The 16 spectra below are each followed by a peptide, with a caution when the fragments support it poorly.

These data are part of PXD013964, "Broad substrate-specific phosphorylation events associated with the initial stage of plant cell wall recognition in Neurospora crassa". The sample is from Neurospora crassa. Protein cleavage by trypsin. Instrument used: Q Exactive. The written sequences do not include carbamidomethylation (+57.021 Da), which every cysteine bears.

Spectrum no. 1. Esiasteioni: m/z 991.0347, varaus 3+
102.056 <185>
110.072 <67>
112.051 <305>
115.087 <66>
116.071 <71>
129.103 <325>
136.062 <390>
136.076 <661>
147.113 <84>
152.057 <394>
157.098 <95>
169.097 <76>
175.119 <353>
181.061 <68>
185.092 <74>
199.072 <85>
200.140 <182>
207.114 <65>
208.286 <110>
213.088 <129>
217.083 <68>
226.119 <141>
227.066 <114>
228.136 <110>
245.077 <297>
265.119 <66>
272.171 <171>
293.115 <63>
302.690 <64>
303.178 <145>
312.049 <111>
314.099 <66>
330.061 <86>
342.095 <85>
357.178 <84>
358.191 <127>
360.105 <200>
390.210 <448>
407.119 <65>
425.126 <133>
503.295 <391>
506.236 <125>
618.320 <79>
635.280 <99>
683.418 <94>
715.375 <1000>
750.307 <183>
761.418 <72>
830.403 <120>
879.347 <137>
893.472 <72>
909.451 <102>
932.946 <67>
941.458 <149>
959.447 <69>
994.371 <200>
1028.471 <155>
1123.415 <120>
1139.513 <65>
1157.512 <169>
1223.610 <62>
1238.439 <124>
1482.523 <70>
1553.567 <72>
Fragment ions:
175.119 → y1 +R
303.178 → y2 +Q
390.210 → y3 +S
503.295 → y4 +L
618.320 → y5 +D
715.375 → y6 +P
358.191 → y6^2
830.403 → y7 +D
959.447 → y8 +E
506.236 → b4
635.280 → b5 +E
750.307 → b6 +D
879.347 → b7 +E
994.371 → b8 +D
1123.415 → b9 +E
1238.439 → b10 +D
1482.523 → b12 +ED
1553.567 → b13 +A
1028.471 → y9-98
1157.512 → y10-98
185.092 → internal-DP-28
213.088 → internal-DP
217.083 → internal-DE-28
227.066 → internal-DE-18
245.077 → internal-DE
265.119 → internal-YE-28
293.115 → internal-YE
342.095 → internal-DED-18
360.105 → internal-DED
102.056 → imm. E
136.076 → imm. Y
Putative IDs: {"ARYDEDEDEDEDAYES[Phospho]EDPDLSQR": "99%"}
Mass error: -0.5 ppm
Protein's organism: Neurospora crassa

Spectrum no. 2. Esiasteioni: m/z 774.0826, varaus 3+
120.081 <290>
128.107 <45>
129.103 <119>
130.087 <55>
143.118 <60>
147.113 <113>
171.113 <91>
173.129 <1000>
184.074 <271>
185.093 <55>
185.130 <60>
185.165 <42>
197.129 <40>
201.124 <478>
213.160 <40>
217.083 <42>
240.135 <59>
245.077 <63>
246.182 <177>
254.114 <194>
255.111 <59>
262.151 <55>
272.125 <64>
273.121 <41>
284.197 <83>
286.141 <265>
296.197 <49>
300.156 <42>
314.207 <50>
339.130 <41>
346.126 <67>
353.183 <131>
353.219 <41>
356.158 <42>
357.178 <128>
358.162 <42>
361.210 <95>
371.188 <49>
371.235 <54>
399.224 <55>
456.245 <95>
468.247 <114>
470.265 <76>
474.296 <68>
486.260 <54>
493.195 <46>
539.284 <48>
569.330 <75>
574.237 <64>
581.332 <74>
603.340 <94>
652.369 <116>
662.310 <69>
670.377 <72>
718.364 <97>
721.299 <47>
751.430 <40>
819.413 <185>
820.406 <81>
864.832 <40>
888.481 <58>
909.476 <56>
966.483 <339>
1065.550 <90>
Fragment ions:
147.113 → y1 +K
246.182 → y2 +V
361.210 → y3 +D
474.296 → y4 +L
603.340 → y5 +E
718.364 → y6 +D
819.413 → y7 +T
966.483 → y8 +F
1065.550 → y9 +V
201.124 → b2 +SI
314.207 → b3 +L
371.235 → b4 +G
486.260 → b5 +D
670.377 → b7 +IA
129.103 → y1-18
130.087 → y1-17
909.476 → y17-17^2
296.197 → b3-18
353.219 → b4-18
468.247 → b5-18
581.332 → b6-18
652.369 → b7-18
751.430 → b8-18
173.129 → a2
143.118 → internal-LG-28
171.113 → internal-LG
185.130 → internal-IA
185.165 → internal-VL-28
213.160 → internal-VL
217.083 → internal-TD
245.077 → internal-DE
255.111 → internal-TNG-18
273.121 → internal-TNG
284.197 → internal-ILG
286.141 → internal-LGD
300.156 → internal-DIA
346.126 → internal-TDE
357.178 → internal-GDIA
358.162 → internal-DEL
399.224 → internal-ILGD
493.195 → internal-FTDE
120.081 → imm. F
Putative IDs: {"SILGDIAVLTNGTVFTDELDVK": "99%"}
Mass error: +2.2 ppm
Protein's organism: Neurospora crassa

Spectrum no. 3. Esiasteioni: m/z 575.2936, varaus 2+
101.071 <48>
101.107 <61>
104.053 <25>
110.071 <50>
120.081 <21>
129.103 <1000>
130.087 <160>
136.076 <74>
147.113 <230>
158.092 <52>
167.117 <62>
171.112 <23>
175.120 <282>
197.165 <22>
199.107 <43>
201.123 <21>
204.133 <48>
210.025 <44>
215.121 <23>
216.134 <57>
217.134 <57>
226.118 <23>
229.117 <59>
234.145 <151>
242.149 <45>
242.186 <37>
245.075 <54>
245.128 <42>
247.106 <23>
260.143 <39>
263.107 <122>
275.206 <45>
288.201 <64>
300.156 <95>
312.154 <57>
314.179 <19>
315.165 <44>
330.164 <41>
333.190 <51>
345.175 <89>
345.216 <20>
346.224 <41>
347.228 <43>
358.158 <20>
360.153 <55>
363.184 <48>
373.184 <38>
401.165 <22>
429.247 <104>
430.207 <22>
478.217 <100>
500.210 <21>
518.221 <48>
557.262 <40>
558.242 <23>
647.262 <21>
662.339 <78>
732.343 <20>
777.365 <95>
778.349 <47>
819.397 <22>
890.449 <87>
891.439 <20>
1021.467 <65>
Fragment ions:
147.113 → y1 +K
234.145 → y2 +S
363.184 → y3 +E
478.217 → y4 +D
662.339 → y6 +AI
777.365 → y7 +D
890.449 → y8 +I
260.143 → b2 +KM
129.103 → y1-18
130.087 → y1-17
216.134 → y2-18
345.175 → y3-18
101.107 → a1
300.156 → internal-IDA
104.053 → imm. M
Putative IDs: {"KMIDAIDESK": "99%"}
Mass error: -1.8 ppm
Protein's organism: Neurospora crassa

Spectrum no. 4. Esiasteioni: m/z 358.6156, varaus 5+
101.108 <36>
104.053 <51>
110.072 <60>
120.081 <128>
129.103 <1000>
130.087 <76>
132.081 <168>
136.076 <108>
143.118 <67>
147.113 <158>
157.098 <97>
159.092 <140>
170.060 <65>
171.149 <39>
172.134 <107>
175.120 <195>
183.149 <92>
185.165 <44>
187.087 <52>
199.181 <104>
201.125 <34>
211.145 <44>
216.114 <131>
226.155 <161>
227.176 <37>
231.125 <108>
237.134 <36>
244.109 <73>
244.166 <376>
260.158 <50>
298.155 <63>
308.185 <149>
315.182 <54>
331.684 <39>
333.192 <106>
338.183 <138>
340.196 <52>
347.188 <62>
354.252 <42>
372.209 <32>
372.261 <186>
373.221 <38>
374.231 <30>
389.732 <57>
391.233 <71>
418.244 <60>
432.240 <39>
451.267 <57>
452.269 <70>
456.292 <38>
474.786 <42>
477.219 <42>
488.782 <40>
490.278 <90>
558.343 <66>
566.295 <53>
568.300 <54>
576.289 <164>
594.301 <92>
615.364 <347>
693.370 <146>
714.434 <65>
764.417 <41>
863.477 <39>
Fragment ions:
147.113 → y1 +K
244.166 → y2 +P
372.261 → y3 +K
558.343 → y4 +W
615.364 → y5 +G
308.185 → y5^2
714.434 → y6 +V
594.301 → b5
693.370 → b6 +V
347.188 → b6^2
488.782 → b9^2 +ILG
129.103 → y1-18
130.087 → y1-17
226.155 → y2-18
354.252 → y3-18
576.289 → b5-18
338.183 → b6-18^2
451.267 → b8-18^2
101.108 → imm. K
110.072 → imm. H
159.092 → imm. W
Putative IDs: {"VNDKHVILGVVGWKPK": "98%"}
Mass error: +0.3 ppm
Protein's organism: Neurospora crassa

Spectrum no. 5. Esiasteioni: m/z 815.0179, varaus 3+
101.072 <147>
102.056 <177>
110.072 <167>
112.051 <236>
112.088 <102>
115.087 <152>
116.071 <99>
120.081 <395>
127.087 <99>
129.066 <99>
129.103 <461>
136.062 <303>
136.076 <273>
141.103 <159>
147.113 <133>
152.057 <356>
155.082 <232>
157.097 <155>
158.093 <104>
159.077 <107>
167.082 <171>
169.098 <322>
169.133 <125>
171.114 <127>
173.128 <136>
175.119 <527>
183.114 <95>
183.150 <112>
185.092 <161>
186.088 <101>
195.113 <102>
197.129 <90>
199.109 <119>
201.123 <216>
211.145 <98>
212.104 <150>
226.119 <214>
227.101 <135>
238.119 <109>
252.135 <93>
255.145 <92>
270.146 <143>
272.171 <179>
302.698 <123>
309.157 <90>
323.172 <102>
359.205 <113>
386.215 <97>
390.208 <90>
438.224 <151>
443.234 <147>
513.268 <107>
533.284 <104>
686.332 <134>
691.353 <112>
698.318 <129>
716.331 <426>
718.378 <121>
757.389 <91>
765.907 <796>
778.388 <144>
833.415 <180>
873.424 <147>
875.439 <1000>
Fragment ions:
175.119 → y1 +R
533.284 → y4 +TWA
691.353 → y6 +SA
778.388 → y7 +S
875.439 → y8 +P
438.224 → y8^2
158.093 → y1-17
102.056 → imm. E
112.088 → imm. R-17
Putative IDs: {"S[Phospho]SSKEESENGDGPALPSSATWAR": "30%", "SS[Phospho]SKEESENGDGPALPSSATWAR": "10%", "SSS[Phospho]KEESENGDGPALPSSATWAR": "10%", "SSSKEES[Phospho]ENGDGPALPSSATWAR": "10%", "something else": "40%"}
These differ only in where the modification sits.

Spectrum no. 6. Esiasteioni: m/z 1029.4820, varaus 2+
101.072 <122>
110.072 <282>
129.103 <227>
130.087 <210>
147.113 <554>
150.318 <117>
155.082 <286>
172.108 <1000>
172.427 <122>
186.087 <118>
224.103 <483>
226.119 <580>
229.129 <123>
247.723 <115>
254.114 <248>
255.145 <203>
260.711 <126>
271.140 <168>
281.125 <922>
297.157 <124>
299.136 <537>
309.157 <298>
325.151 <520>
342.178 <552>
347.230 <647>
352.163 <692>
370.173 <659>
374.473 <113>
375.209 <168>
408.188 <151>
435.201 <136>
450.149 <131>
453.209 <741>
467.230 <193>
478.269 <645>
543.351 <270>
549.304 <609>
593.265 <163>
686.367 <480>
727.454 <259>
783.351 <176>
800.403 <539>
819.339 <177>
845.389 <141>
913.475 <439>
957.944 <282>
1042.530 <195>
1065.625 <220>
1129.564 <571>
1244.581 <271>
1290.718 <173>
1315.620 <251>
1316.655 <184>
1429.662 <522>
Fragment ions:
147.113 → y1 +K
347.230 → y3 +SI
478.269 → y4 +M
549.304 → y5 +A
686.367 → y6 +H
800.403 → y7 +N
913.475 → y8 +L
1042.530 → y9 +E
1129.564 → y10 +S
1244.581 → y11 +D
1315.620 → y12 +A
1429.662 → y13 +N
299.136 → b4
370.173 → b5 +A
129.103 → y1-18
130.087 → y1-17
224.103 → b3-18
281.125 → b4-18
352.163 → b5-18
453.209 → b6-18
271.140 → a4
342.178 → a5
155.082 → internal-GP
186.087 → internal-NA
226.119 → internal-PGA
110.072 → imm. H
Putative IDs: {"SGPGATGTNADSELNHAMSIK": "99%"}
Mass error: +0.5 ppm
Protein's organism: Neurospora crassa

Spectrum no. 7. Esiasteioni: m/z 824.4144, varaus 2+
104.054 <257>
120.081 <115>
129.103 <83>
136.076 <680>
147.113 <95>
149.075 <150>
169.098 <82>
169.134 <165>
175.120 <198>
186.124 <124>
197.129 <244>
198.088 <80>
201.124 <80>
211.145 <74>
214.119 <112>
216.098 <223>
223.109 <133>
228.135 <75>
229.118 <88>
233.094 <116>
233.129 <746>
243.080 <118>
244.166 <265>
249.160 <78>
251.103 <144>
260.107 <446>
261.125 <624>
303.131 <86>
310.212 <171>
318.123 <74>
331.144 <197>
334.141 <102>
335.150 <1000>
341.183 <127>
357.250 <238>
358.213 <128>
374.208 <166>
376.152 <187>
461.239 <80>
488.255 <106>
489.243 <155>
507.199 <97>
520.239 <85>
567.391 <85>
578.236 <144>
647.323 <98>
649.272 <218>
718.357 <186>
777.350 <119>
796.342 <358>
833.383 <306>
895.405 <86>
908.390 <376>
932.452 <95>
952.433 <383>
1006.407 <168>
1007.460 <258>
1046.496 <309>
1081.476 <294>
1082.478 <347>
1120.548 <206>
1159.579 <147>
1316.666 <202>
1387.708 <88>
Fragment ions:
147.113 → y1 +K
244.166 → y2 +P
358.213 → y3 +N
647.323 → y6 +GTM
718.357 → y7 +A
833.383 → y8 +D
932.452 → y9 +V
1046.496 → y10 +N
229.118 → b2 +ID
129.103 → y1-18
341.183 → y3-17
201.124 → a2
374.208 → internal-PYI
376.152 → internal-DPY
488.255 → internal-PYIN
104.054 → imm. M
136.076 → imm. Y
Putative IDs: {"IDPYINVDAGTMNPK": "90%"}
Mass error: +10.2 ppm
Protein's organism: Neurospora crassa

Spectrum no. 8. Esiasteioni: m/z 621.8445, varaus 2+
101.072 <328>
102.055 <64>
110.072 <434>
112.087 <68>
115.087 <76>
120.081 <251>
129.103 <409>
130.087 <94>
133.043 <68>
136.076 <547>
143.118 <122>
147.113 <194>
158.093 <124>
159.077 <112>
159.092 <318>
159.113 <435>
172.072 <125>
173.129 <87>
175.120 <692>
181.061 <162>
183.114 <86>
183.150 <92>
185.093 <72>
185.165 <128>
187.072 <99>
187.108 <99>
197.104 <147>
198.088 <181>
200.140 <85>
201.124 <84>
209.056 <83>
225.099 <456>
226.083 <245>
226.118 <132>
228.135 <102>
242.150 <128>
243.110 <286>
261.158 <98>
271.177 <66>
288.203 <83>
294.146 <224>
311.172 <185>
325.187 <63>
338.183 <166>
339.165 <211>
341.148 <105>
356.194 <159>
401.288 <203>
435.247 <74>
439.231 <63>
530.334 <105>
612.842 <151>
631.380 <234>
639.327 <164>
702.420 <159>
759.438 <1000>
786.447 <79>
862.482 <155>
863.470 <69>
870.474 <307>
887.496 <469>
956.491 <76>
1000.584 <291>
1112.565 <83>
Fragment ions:
175.120 → y1 +R
288.203 → y2 +L
401.288 → y3 +L
530.334 → y4 +E
631.380 → y5 +T
702.420 → y6 +A
759.438 → y7 +G
887.496 → y8 +Q
1000.584 → y9 +L
243.110 → b2 +QN
356.194 → b3 +L
158.093 → y1-17
271.177 → y2-17
870.474 → y8-17
435.247 → y8-18^2
225.099 → b2-18
226.083 → b2-17
338.183 → b3-18
339.165 → b3-17
101.072 → a1
612.842 → precursor-18^2
200.140 → internal-NL-28
228.135 → internal-NL
242.150 → internal-LQ
102.055 → imm. E
112.087 → imm. R-17
Putative IDs: {"QNLQGATELLR": "99%"}
Mass error: +1.3 ppm
Protein's organism: Neurospora crassa

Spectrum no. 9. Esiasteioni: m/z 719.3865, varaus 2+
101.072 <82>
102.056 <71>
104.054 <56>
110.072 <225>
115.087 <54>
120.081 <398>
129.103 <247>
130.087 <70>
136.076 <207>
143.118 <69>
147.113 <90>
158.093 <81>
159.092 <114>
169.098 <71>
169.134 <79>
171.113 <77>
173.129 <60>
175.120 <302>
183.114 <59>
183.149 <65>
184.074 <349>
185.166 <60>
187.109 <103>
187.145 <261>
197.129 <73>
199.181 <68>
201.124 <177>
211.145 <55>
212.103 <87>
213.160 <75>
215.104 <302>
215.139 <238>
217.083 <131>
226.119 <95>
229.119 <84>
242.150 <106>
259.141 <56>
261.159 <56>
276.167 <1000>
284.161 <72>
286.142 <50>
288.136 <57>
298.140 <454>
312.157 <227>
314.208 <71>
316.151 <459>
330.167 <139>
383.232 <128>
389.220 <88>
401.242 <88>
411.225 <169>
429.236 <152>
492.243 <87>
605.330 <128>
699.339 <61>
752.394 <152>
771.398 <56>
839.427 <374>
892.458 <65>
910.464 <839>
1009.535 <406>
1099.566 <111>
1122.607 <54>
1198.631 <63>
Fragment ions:
175.120 → y1 +R
276.167 → y2 +T
492.243 → y4 +TD
605.330 → y5 +L
752.394 → y6 +F
839.427 → y7 +S
910.464 → y8 +A
1009.535 → y9 +V
1122.607 → y10 +L
215.104 → b2 +VD
316.151 → b3 +T
429.236 → b4 +L
158.093 → y1-17
259.141 → y2-17
892.458 → y8-18
298.140 → b3-18
411.225 → b4-18
187.109 → a2
401.242 → a4
143.118 → internal-VA-28
171.113 → internal-VA
185.166 → internal-LV-28
187.145 → internal-TL-28
197.129 → internal-TL-18
213.160 → internal-LV
215.139 → internal-TL
217.083 → internal-DT
261.159 → internal-FL
312.157 → internal-DTL-18
314.208 → internal-TLV
330.167 → internal-DTL
120.081 → imm. F
Putative IDs: {"VDTLVASFLTDTR": "99%"}
Mass error: +5.1 ppm
Protein's organism: Neurospora crassa

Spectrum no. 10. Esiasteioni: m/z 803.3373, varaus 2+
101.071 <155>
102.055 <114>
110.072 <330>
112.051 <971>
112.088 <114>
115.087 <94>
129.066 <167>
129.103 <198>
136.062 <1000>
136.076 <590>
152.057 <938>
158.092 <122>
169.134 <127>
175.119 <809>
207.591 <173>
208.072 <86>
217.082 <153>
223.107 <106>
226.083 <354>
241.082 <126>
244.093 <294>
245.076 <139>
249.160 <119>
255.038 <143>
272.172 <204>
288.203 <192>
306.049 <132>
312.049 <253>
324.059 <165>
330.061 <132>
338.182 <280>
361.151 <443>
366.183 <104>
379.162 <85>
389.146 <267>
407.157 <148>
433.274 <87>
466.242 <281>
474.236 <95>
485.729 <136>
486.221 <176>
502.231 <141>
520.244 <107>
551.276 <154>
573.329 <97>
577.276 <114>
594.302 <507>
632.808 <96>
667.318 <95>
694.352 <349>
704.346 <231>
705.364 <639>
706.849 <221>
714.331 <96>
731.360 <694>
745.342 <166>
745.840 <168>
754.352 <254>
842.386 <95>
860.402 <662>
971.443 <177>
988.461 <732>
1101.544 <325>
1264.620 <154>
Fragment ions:
175.119 → y1 +R
338.182 → y2 +Y
466.242 → y3 +Q
594.302 → y4 +Q
731.360 → y5 +H
860.402 → y6 +E
988.461 → y7 +Q
1101.544 → y8 +L
551.276 → y8^2
1264.620 → y9 +Y
632.808 → y9^2
158.092 → y1-17
577.276 → y4-17
714.331 → y5-17
842.386 → y6-18
971.443 → y7-17
485.729 → y7-18^2
486.221 → y7-17^2
667.318 → y10-98^2
244.093 → b3-98
324.059 → b3-18
407.157 → b4-98
520.244 → b5-98
754.352 → precursor-98^2
255.038 → internal-SS[Phospho]
101.071 → imm. Q
102.055 → imm. E
110.072 → imm. H
112.088 → imm. R-17
136.076 → imm. Y
Putative IDs: {"SSS[Phospho]YLQEHQQYR": "90%", "SS[Phospho]SYLQEHQQYR": "5%"}
These differ only in where the modification sits.
Mass error: -1.2 ppm
Protein's organism: Neurospora crassa

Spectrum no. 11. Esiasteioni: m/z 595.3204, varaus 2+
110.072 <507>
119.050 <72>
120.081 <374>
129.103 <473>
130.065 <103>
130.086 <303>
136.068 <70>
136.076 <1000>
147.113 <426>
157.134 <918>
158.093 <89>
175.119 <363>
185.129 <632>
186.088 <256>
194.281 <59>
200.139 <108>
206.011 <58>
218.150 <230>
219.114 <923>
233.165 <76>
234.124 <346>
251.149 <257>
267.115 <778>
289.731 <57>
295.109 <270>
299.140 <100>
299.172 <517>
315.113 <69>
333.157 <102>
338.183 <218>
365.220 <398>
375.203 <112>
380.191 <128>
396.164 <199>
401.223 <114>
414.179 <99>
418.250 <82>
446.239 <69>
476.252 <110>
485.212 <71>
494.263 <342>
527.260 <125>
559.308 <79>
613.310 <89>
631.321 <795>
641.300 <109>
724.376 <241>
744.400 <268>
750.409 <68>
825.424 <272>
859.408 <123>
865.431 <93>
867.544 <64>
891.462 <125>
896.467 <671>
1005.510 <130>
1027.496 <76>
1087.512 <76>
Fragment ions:
147.113 → y1 +K
218.150 → y2 +A
365.220 → y3 +F
494.263 → y4 +E
631.321 → y5 +H
744.400 → y6 +I
891.462 → y7 +F
1005.510 → y8 +N
185.129 → b2 +LA
299.172 → b3 +N
446.239 → b4 +F
825.424 → b7 +IHE
129.103 → y1-18
130.086 → y1-17
200.139 → y2-18
476.252 → y4-18
613.310 → y5-18
157.134 → a2
158.093 → internal-AN-28
186.088 → internal-AN
219.114 → internal-FA
251.149 → internal-IH
333.157 → internal-ANF
375.203 → internal-NFI
380.191 → internal-IHE
396.164 → internal-HEF-18
414.179 → internal-HEF
485.212 → internal-HEFA
527.260 → internal-FIHE
110.072 → imm. H
120.081 → imm. F
Putative IDs: {"LANFIHEFAK": "99%"}
Mass error: -2.4 ppm
Protein's organism: Neurospora crassa

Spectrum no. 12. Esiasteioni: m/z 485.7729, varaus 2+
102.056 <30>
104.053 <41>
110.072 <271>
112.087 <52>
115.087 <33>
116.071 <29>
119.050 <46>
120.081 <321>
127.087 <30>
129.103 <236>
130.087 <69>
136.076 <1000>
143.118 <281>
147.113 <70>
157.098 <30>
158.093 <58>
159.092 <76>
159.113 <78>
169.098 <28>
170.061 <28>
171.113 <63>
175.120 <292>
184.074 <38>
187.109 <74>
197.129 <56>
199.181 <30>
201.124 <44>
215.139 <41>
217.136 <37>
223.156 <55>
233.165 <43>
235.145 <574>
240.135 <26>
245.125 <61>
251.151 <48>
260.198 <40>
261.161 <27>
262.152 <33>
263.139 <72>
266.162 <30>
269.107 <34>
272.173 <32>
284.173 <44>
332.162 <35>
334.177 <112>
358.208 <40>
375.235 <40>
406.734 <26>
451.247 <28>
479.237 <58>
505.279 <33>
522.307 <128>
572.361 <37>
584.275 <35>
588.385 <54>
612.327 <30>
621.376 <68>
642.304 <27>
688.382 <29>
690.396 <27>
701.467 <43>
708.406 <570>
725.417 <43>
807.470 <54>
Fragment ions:
175.120 → y1 +R
262.152 → y2 +S
375.235 → y3 +L
522.307 → y4 +F
621.376 → y5 +V
708.406 → y6 +S
807.470 → y7 +V
263.139 → b2 +YV
158.093 → y1-17
358.208 → y3-17
505.279 → y4-17
690.396 → y6-18
245.125 → b2-18
332.162 → b3-18
235.145 → a2
159.113 → internal-VS-28
169.098 → internal-VS-18
187.109 → internal-VS
201.124 → internal-LS
233.165 → internal-FL-28
261.161 → internal-FL
334.177 → internal-SVF
112.087 → imm. R-17
120.081 → imm. F
136.076 → imm. Y
Putative IDs: {"YVSVFLSR": "99%"}
Mass error: +3.0 ppm
Protein's organism: Neurospora crassa

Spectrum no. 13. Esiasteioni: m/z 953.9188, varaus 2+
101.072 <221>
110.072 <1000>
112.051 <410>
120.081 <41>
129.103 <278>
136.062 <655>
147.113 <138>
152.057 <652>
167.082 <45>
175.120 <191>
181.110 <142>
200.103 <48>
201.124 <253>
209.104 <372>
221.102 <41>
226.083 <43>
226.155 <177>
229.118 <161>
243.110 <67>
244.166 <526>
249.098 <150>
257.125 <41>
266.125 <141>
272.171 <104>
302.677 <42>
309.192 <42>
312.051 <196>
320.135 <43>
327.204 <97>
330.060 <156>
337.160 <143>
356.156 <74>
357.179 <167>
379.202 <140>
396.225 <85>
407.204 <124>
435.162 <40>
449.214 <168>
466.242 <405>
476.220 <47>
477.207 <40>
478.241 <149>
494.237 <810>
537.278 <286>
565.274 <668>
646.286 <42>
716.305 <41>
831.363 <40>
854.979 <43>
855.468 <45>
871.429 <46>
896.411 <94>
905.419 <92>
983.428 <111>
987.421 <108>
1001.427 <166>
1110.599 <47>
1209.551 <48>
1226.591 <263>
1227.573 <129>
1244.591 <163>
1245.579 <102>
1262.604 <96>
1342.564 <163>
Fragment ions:
147.113 → y1 +K
244.166 → y2 +P
716.305 → y6
987.421 → y9 +PSS
1342.564 → y13
896.411 → y17^2
229.118 → b2 +DI
357.179 → b3 +Q
494.237 → b4 +H
565.274 → b5 +A
129.103 → y1-18
226.155 → y2-18
327.204 → y3-98
1244.591 → y13-98
831.363 → y16-17^2
476.220 → b4-18
477.207 → b4-17
201.124 → a2
466.242 → a4
537.278 → a5
337.160 → internal-QHA
356.156 → internal-PGSN
101.072 → imm. Q
110.072 → imm. H
120.081 → imm. F
Putative IDs: {"DIQHAPGSNPSSGFST[Phospho]PK": "85%", "DIQHAPGSNPSSGFS[Phospho]TPK": "10%"}
These differ only in where the modification sits.
Mass error: -1.5 ppm
Protein's organism: Neurospora crassa

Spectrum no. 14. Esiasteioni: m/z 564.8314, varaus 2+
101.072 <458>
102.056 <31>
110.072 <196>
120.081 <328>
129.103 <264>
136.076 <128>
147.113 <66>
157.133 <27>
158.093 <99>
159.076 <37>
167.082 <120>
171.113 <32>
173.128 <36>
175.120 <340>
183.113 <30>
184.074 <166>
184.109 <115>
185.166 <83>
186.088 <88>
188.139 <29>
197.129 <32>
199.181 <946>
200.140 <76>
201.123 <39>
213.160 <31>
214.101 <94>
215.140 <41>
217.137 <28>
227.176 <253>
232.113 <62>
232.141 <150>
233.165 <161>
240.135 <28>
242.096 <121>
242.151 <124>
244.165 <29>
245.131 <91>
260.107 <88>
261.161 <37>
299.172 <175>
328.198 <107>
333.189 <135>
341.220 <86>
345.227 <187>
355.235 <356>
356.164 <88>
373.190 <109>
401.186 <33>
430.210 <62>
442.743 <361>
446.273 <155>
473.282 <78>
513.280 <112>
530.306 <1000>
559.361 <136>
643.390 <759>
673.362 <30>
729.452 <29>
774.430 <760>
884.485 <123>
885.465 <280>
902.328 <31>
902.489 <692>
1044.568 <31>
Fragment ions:
175.120 → y1 +R
232.141 → y2 +G
345.227 → y3 +L
473.282 → y4 +Q
530.306 → y5 +G
643.390 → y6 +L
774.430 → y7 +M
902.489 → y8 +Q
227.176 → b2 +LI
355.235 → b3 +Q
158.093 → y1-17
328.198 → y3-17
513.280 → y5-17
885.465 → y8-17
199.181 → a2
171.113 → internal-LG
186.088 → internal-GQ
217.137 → internal-ML-28
232.113 → internal-QM-28
242.151 → internal-IQ
245.131 → internal-ML
260.107 → internal-QM
299.172 → internal-LGQ
373.190 → internal-IQM
430.210 → internal-QMLG
101.072 → imm. Q
Putative IDs: {"LIQMLGQLGR": "99%"}
Mass error: -0.2 ppm
Protein's organism: Neurospora crassa

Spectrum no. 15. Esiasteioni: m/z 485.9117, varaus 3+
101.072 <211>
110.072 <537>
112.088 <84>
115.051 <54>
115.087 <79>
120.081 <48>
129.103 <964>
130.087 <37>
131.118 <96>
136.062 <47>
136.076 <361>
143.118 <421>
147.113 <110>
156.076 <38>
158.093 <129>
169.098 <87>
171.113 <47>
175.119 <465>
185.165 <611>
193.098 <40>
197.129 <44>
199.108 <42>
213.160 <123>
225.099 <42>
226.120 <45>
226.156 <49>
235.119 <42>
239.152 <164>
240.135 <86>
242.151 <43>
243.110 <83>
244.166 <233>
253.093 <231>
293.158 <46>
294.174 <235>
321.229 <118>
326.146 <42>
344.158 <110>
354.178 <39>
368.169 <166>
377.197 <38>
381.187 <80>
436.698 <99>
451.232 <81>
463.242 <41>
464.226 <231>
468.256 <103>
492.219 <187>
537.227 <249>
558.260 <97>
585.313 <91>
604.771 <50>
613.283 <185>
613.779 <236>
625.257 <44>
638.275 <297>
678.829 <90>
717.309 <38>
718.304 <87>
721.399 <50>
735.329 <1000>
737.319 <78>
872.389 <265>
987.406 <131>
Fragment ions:
175.119 → y1 +R
377.197 → y3 +AM
537.227 → y4 +C
638.275 → y5 +T
735.329 → y6 +P
368.169 → y6^2
872.389 → y7 +H
436.698 → y7^2
987.406 → y8 +D
558.260 → y9^2 +K
678.829 → y11^2 +LQ
213.160 → b2 +VL
721.399 → b6
158.093 → y1-17
718.304 → y6-17
613.283 → y10-18^2
613.779 → y10-17^2
226.156 → b4-18^2
185.165 → a2
171.113 → internal-PT-28
199.108 → internal-PT
225.099 → internal-DH-28
235.119 → internal-HP
242.151 → internal-LQ
253.093 → internal-DH
381.187 → internal-KDH
101.072 → imm. Q
110.072 → imm. H
112.088 → imm. R-17
Putative IDs: {"VLQKDHPTCAMR": "99%"}
Mass error: +0.7 ppm
Protein's organism: Neurospora crassa

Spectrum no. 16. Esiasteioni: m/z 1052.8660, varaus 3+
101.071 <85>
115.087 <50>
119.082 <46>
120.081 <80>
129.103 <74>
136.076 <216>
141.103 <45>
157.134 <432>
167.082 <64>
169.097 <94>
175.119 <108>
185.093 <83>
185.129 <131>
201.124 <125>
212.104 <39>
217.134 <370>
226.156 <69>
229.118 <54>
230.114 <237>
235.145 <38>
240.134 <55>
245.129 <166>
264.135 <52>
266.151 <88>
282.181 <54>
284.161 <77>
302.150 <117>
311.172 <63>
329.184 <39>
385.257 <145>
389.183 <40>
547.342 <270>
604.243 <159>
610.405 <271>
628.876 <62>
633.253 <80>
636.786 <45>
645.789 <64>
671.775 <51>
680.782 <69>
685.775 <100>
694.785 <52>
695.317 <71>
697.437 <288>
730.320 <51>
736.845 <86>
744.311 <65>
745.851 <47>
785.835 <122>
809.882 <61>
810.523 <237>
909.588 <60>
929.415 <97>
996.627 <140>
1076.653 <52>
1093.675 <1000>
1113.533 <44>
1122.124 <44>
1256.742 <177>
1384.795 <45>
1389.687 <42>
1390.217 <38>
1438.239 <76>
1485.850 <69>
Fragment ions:
175.119 → y1 +R
385.257 → y3 +PL
610.405 → y5 +PK
697.437 → y6 +S
810.523 → y7 +L
909.588 → y8 +V
996.627 → y9 +S
1093.675 → y10 +P
547.342 → y10^2
1256.742 → y11 +Y
628.876 → y11^2
1384.795 → y12 +Q
1485.850 → y13 +T
185.129 → b2 +AL
282.181 → b3 +P
1076.653 → y10-17
1113.533 → b11-98
645.789 → b12-18^2
157.134 → a2
167.082 → internal-PS-18
185.093 → internal-PS
201.124 → internal-VT
212.104 → internal-TQ-18
217.134 → internal-PF-28
226.156 → internal-PK
230.114 → internal-TQ
245.129 → internal-PF
266.151 → internal-PSV-18
284.161 → internal-PSV
302.150 → internal-PFG
311.172 → internal-VTQ-18
329.184 → internal-VTQ
389.183 → internal-QYP
633.253 → internal-PFGSED
101.071 → imm. Q
120.081 → imm. F
136.076 → imm. Y
Putative IDs: {"ALPFGSEDARS[Phospho]PTYVTQYPSVLSPKPLR": "65%", "ALPFGS[Phospho]EDARSPTYVTQYPSVLSPKPLR": "25%"}
These differ only in where the modification sits.
Protein's organism: Neurospora crassa